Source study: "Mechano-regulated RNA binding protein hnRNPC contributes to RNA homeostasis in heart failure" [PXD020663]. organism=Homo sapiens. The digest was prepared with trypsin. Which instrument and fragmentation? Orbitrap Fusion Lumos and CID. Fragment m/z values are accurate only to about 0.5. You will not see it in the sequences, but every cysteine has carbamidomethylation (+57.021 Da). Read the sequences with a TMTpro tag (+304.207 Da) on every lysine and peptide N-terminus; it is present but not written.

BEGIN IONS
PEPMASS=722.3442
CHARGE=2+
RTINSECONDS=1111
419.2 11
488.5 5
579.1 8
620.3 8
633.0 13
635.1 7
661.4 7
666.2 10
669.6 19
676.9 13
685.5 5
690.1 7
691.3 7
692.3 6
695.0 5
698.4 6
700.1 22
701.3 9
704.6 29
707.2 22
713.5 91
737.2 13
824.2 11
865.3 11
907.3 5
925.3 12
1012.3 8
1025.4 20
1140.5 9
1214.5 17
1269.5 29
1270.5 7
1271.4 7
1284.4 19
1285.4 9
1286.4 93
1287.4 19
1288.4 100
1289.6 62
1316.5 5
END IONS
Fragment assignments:
620.3	y5
707.2	y6 +S
865.3	y8 +SA
1025.4	y9 +C
419.2	b1 +N
579.1	b2 +C
666.2	b3 +S
737.2	b4 +A
824.2	b5 +S
925.3	b6 +T
1012.3	b7 +S
1140.5	b8 +Q
1269.5	b9 +E
690.1	y6-17
907.3	b6-18
713.5	precursor-18^2+
1270.5	b9 isotope
Best match: NCSASTSQER
Certainty: high, 99%
Other possibilities: none found
Chemical formula: C49[13C]7H95N17[15N]2O23S
Calculated mass: 1442.6744 Da
Precursor error: -0.4 ppm
Intensity explained: 37%
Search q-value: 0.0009
Measured neutral mass: 1442.674 Da